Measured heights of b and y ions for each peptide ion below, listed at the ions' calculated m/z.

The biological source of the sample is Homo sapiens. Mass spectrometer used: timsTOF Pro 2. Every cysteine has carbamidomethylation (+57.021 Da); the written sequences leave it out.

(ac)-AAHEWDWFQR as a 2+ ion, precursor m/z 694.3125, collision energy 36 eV
1274.570 / 13 <y9>
1203.533 / 20 <y8>
1085.448 / 3 <b8>
1066.474 / 38 <y7>
938.379 / 11 <b7>
937.432 / 53 <y6>
752.300 / 49 <b6>
751.352 / 36 <y5>
637.273 / 20 <b5>
636.325 / 31 <y4>
451.194 / 100 <b4>
450.246 / 31 <y3>
322.151 / 18 <b3>
303.178 / 18 <y2>

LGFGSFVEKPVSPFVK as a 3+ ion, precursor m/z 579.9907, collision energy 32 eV
1420.783 / 26 <y13>
1363.762 / 53 <y12>
1276.730 / 55 <y11>
1129.662 / 24 <y10>
1030.593 / 80 <y9>
901.551 / 46 <y8>
837.414 / 42 <b8>
812.940 / 100 <y15^2>
784.430 / 94 <y14^2>
773.456 / 40 <y7>
710.895 / 79 <y13^2>
682.385 / 50 <y12^2>
676.403 / 39 <y6>
638.869 / 39 <y11^2>
577.334 / 44 <y5>
515.800 / 44 <y9^2>
490.302 / 38 <y4>
462.235 / 26 <b5>

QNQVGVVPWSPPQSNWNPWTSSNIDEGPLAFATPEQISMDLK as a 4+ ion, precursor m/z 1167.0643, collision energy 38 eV
1563.809 / 5 <y14>
1431.187 / 43 <y26^2>
1379.688 / 55 <y12>
1232.619 / 45 <y11>
1232.599 / 36 <y23^2>
1182.075 / 54 <y22^2>
1161.582 / 37 <y10>
1095.558 / 44 <b10>
1060.534 / 100 <y9>
1008.526 / 43 <b9>
859.445 / 71 <y16^2>
830.934 / 54 <y15^2>
725.394 / 96 <b7>
706.380 / 55 <y6>
626.326 / 42 <b6>
593.296 / 54 <y5>
530.771 / 73 <y9^2>
470.236 / 32 <b4>
375.224 / 38 <y3>
371.167 / 32 <b3>

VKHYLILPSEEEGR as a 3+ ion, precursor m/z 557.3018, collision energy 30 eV
867.545 / 8 <b7>
803.353 / 20 <y7>
754.461 / 54 <b6>
706.300 / 22 <y6>
641.377 / 43 <b5>
482.803 / 48 <b8^2>
434.276 / 4 <b7^2>
402.180 / 100 <y7^2>

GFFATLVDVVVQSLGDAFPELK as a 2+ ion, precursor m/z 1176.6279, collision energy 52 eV
1616.853 / 7 <y15>
1501.826 / 10 <y14>
1476.810 / 34 <b14>
1402.758 / 14 <y13>
1363.726 / 25 <b13>
1303.689 / 34 <y12>
1276.694 / 20 <b12>
1204.621 / 37 <y11>
1148.635 / 25 <b11>
1076.562 / 39 <y10>
1049.567 / 77 <b10>
989.530 / 21 <y9>
950.498 / 33 <b9>
876.446 / 31 <y8>
851.430 / 34 <b8>
819.425 / 16 <y7>
736.403 / 48 <b7>
704.398 / 46 <y6>
637.334 / 54 <b6>
633.361 / 32 <y5>
524.250 / 40 <b5>
486.292 / 100 <y4>
423.203 / 50 <b4>
389.239 / 31 <y3>
352.166 / 45 <b3>
260.197 / 50 <y2>

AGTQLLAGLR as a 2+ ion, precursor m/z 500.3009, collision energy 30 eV
928.557 / 37 <y9>
871.536 / 44 <y8>
770.488 / 77 <y7>
642.430 / 78 <y6>
584.340 / 44 <b6>
529.346 / 100 <y5>
471.256 / 43 <b5>
416.262 / 56 <y4>
358.172 / 71 <b4>
345.224 / 98 <y3>
230.114 / 96 <b3>

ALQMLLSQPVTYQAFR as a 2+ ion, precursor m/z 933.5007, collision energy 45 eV
1553.814 / 20 <y13>
1422.774 / 16 <y12>
1309.690 / 10 <y11>
1196.606 / 35 <y10>
1109.574 / 23 <y9>
1081.607 / 16 <b10>
982.539 / 19 <b9>
981.515 / 100 <y8>
885.486 / 22 <b8>
884.462 / 17 <y7>
785.394 / 21 <y6>
757.428 / 16 <b7>
684.346 / 23 <y5>
670.396 / 16 <b6>
557.312 / 48 <b5>
521.283 / 36 <y4>
444.228 / 34 <b4>
393.224 / 37 <y3>
322.187 / 18 <y2>
313.187 / 78 <b3>

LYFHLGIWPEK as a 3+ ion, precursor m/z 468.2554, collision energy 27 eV
844.472 / 8 <b7>
842.477 / 41 <y7>
731.388 / 32 <b6>
729.393 / 79 <y6>
674.366 / 26 <b5>
645.338 / 100 <y10^2>
564.305 / 67 <b9^2>
563.806 / 98 <y9^2>
561.282 / 62 <b4>
559.287 / 43 <y4>
490.272 / 63 <y8^2>
373.208 / 73 <y3>
276.155 / 77 <y2>

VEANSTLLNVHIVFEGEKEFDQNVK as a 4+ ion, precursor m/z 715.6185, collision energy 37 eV
1469.691 / 30 <y12>
1322.622 / 39 <y11>
1193.580 / 79 <y10>
1129.594 / 37 <y19^2>
1073.052 / 45 <y18^2>
1016.510 / 100 <y17^2>
1007.516 / 65 <y8>
909.955 / 73 <y15^2>
879.421 / 76 <y7>
841.425 / 44 <y14^2>
828.446 / 33 <b8>
784.883 / 56 <y13^2>
750.378 / 38 <y6>
715.362 / 73 <b7>
603.310 / 50 <y5>
488.283 / 59 <y4>
440.214 / 68 <y7^2>
300.155 / 81 <b3>
229.118 / 46 <b2>

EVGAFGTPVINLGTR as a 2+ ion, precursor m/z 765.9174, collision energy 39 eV
1302.716 / 28 <y13>
1245.695 / 23 <y12>
1198.647 / 18 <b12>
1174.658 / 26 <y11>
1027.589 / 57 <y10>
971.520 / 18 <b10>
970.568 / 19 <y9>
869.520 / 100 <y8>
772.468 / 11 <y7>
759.367 / 22 <b8>
673.399 / 15 <y6>
662.314 / 25 <b7>
561.267 / 19 <b6>
560.315 / 25 <y5>
504.245 / 7 <b5>
446.272 / 49 <y4>
357.177 / 31 <b4>
333.188 / 22 <y3>
286.140 / 43 <b3>

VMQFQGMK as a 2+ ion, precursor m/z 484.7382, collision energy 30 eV
869.401 / 96 <y7>
738.360 / 100 <y6>
691.323 / 35 <b6>
610.302 / 98 <y5>
506.243 / 75 <b4>
463.233 / 67 <y4>
359.175 / 78 <b3>
335.175 / 71 <y3>

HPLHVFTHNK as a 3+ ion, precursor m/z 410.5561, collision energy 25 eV
882.458 / 41 <y7>
745.399 / 38 <y6>
731.399 / 43 <b6>
646.331 / 55 <y5>
546.801 / 74 <y9^2>
499.262 / 35 <y4>
498.275 / 55 <y8^2>
485.262 / 30 <b4>
485.256 / 41 <b8^2>
441.733 / 100 <y7^2>
398.215 / 30 <y3>
373.203 / 35 <y6^2>
348.203 / 23 <b3>
261.156 / 80 <y2>
235.119 / 62 <b2>